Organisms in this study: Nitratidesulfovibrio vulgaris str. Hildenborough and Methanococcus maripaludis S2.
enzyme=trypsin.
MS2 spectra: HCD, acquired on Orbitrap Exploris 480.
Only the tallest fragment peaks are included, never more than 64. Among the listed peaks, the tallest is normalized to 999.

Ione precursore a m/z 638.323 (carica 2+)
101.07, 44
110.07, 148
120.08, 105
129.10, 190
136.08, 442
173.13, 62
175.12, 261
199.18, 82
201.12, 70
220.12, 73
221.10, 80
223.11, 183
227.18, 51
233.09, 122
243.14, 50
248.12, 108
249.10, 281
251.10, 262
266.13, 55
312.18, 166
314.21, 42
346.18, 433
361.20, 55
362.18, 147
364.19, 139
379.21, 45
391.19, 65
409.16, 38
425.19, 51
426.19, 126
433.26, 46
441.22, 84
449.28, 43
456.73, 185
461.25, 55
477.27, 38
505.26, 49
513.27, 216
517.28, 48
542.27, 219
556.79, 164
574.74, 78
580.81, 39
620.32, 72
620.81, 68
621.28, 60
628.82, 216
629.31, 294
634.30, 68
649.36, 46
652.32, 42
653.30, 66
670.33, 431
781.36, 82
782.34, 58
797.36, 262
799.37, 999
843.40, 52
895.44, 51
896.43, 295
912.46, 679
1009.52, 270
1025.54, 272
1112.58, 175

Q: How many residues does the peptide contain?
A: 10 residues in total.

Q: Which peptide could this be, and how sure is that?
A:
* YSLLEQTEHR: confident

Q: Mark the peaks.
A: 175.12 is y1; 312.18 is y2; 441.22 is y3; 542.27 is y4; 670.33 is y5; 799.37 is y6; 912.46 is y7; 456.73 is y7++; 1025.54 is y8; 513.27 is y8++; 1112.58 is y9; 556.79 is y9++; 251.10 is b2; 364.19 is b3; 477.27 is b4; 652.32 is y5-H2O; 653.30 is y5-NH3; 781.36 is y6-H2O; 782.34 is y6-NH3; 391.19 is y6-H2O++; 233.09 is b2-H2O; 346.18 is b3-H2O; 223.11 is a2; 449.28 is a4; 629.31 is p-H2O++; 173.13 is int SL-CO; 199.18 is int LL-CO; 201.12 is int SL; 227.18 is int LL; 243.14 is int LE; 314.21 is int SLL; 101.07 is immonium Q; 110.07 is immonium H; 136.08 is immonium Y

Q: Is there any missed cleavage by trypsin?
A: No site was missed.

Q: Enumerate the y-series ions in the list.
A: y1, y2, y3, y4, y5, y6, y7, y8 and y9.